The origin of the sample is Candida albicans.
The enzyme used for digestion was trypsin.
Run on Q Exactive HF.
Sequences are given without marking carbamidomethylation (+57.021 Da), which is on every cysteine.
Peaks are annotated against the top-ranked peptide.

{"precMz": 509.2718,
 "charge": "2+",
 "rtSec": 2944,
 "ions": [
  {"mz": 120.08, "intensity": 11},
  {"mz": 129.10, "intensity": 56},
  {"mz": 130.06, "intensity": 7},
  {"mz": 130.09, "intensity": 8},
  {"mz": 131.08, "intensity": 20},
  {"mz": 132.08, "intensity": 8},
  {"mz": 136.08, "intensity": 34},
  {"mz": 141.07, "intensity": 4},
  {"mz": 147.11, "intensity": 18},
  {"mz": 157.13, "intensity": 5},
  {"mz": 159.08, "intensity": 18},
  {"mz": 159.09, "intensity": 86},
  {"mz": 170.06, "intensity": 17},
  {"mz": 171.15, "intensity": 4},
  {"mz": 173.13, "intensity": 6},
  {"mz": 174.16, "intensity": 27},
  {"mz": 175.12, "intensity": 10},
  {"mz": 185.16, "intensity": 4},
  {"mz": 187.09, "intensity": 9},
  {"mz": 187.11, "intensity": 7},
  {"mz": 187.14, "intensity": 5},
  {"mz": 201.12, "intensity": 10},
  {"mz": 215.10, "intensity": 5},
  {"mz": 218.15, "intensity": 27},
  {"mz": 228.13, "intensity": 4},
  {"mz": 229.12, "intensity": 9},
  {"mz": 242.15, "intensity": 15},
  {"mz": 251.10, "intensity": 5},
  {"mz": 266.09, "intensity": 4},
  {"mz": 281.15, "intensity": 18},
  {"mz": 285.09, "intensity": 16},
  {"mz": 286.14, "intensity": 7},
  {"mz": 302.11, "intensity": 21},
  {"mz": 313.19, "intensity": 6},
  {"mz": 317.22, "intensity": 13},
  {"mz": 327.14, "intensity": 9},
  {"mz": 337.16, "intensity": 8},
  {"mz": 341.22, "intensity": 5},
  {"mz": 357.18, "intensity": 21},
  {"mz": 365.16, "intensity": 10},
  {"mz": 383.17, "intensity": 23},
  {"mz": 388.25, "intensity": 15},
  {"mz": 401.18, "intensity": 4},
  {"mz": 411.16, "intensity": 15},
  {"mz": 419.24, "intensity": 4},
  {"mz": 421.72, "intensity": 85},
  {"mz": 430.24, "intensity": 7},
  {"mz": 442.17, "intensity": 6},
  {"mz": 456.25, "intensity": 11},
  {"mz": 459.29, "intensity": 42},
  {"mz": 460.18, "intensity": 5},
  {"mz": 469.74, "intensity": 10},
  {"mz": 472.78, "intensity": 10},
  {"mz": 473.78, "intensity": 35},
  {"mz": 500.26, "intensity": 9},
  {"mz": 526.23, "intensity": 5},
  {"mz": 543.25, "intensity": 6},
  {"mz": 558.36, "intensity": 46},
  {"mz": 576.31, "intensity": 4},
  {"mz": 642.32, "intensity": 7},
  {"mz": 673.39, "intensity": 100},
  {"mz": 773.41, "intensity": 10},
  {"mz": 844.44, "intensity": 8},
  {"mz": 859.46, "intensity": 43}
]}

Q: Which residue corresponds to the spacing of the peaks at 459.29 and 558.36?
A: It works out to 99.07, which fits valine (V) (residue mass 99.07).

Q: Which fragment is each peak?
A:
- y1-H2O, 129.10
- y1-NH3, 130.09
- a2, 131.08
- b2-H2O, 141.07
- y1, 147.11
- b2, 159.08
- imm W, 159.09
- int(DV-CO), 187.11
- y2-NH3, 201.12
- int(DV), 215.10
- y2, 218.15
- int(VAA), 242.15
- int(DVA), 286.14
- int(WD), 302.11
- int(AAVA), 313.19
- y3, 317.22
- b3-H2O, 327.14
- int(VAAV), 341.22
- int(DVAA), 357.18
- y4, 388.25
- int(WDV), 401.18
- y8-NH3++, 421.72
- y8++, 430.24
- b4-H2O, 442.17
- y5, 459.29
- b4, 460.18
- precursor-H2O++, 500.26
- y6, 558.36
- y7, 673.39
- y8, 859.46

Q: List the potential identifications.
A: GTWDVAAVAK
Match confidence: 0.99
Other candidates: none in contention

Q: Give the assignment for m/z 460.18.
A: Ion b4 is the peak at m/z 460.18: the first 4 residues (GTWD), charge 1+.

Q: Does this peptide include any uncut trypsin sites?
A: None.